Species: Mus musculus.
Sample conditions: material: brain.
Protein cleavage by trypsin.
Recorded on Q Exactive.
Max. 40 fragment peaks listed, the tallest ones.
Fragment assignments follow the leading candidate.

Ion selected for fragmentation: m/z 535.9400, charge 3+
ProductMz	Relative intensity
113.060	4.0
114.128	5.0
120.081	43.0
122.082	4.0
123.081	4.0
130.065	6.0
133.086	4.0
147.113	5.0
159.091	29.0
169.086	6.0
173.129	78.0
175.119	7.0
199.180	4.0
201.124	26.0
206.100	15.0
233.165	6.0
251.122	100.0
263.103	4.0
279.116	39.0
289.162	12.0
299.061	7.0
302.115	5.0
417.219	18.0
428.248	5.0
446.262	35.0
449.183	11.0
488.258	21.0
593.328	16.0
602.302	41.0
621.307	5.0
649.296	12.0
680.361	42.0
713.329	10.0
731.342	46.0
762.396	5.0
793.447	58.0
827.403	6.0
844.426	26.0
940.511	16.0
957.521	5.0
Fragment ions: 120.08 -> imm F; 159.09 -> imm W; 173.13 -> a2; 175.12 -> y1; 201.12 -> b2; 263.10 -> FD internal; 289.16 -> y2; 302.12 -> DW internal; 417.22 -> y3; 449.18 -> FDW internal; 488.26 -> y4; 602.30 -> y5; 621.31 -> y10-NH3^2; 649.30 -> b5; 713.33 -> y6-H2O; 731.34 -> y6; 827.40 -> y7-NH3; 844.43 -> y7; 957.52 -> y8
Hits:
1. SLFDWLLENAQNR (high)
Calculated mass: 1604.7947 Da
Precursor mass error: +2.2 ppm
Explained intensity: 51%
Cleavages seen: 9 of 12
Order not shown by the fragments: S1-L2, F3-W5